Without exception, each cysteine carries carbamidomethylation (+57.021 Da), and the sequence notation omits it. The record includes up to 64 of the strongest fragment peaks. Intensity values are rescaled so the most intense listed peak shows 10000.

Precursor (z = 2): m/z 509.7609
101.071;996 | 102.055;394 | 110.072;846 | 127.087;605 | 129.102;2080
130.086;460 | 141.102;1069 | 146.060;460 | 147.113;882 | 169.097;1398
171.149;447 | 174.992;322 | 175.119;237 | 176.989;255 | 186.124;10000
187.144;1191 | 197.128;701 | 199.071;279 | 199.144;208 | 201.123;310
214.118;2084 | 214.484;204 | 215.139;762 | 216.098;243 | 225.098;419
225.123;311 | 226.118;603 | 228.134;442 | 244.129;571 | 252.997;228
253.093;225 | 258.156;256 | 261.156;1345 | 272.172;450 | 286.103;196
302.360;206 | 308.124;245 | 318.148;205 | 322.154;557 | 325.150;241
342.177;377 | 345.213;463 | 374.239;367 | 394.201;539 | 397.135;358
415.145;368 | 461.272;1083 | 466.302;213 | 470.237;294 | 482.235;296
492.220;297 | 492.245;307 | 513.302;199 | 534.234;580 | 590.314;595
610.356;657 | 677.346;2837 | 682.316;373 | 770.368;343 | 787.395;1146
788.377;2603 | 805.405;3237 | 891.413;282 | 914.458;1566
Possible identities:
  NVQSESLNK, probability 0.99
PTMs: none | Formula: C41H71N13O17 | Bonds covered: 7 of 8 | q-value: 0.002 | Precursor neutral mass: 1017.507 Da | Termini: one end was not made by the enzyme | Order not shown by the fragments: N1-V2
Labelled peaks: a2 = 186.12 | y7 = 805.41 | y6 = 677.35 | y7-NH3 = 788.38 | b2 = 214.12 | y1-H2O = 129.10 | y2 = 261.16 | y7-H2O = 787.40 | y4 = 461.27 | imm. Q = 101.07 | y1 = 147.11 | y5 = 590.31 | y2-NH3 = 244.13 | y7-H2O(2+) = 394.20 | y1-NH3 = 130.09 | VQ internal = 228.13 | imm. E = 102.06 | b3 = 342.18 | y3 = 374.24 | SL internal = 201.12 | QS internal = 216.10 | b3-NH3 = 325.15

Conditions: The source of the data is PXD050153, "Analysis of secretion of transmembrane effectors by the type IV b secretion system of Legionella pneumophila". Origin (species): Legionella pneumophila. The study asks how transmembrane-domain effectors of Legionella pneumophila are secreted by the type IVb (Dot/Icm) secretion system. Bacterial crude membranes were separated on a sucrose density gradient into 12 fractions, and fractions were analysed by in-gel digestion and LC-MS/MS to profile effector localisation. Some inner membrane samples were urea-extracted before analysis. Digestion enzyme: trypsin. Instrument = Q Exactive; fragmentation = HCD.